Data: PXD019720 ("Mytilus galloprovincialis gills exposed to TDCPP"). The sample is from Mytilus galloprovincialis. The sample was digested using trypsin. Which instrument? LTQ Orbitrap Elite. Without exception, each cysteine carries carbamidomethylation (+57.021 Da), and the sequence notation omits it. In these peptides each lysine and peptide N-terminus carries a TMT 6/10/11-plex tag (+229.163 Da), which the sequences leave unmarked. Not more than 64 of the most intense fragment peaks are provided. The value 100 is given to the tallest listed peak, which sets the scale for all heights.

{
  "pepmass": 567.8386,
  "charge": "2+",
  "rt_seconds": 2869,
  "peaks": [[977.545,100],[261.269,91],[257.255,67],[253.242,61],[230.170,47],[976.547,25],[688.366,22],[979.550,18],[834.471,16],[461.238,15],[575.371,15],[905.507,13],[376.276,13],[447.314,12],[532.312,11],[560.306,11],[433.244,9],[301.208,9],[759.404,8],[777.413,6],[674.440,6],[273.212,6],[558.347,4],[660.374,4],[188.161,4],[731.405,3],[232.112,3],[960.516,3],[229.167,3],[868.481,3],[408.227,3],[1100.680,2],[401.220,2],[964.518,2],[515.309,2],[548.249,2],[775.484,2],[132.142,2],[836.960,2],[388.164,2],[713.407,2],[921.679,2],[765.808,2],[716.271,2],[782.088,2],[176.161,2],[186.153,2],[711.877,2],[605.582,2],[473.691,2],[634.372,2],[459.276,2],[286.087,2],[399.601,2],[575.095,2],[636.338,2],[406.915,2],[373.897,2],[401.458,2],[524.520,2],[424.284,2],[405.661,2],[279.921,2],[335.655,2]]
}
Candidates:
1) ACGIGAK, probability 80%
2) something else, probability 20%
Observed mass: 1133.663 Da
Matched peaks:
230.170: tag ion
273.212: a1
301.208: b1
376.276: y1
433.244: a2
447.314: y2
461.238: b2
660.374: a5
674.440: y5
688.366: b5
731.405: a6
759.404: b6
834.471: y6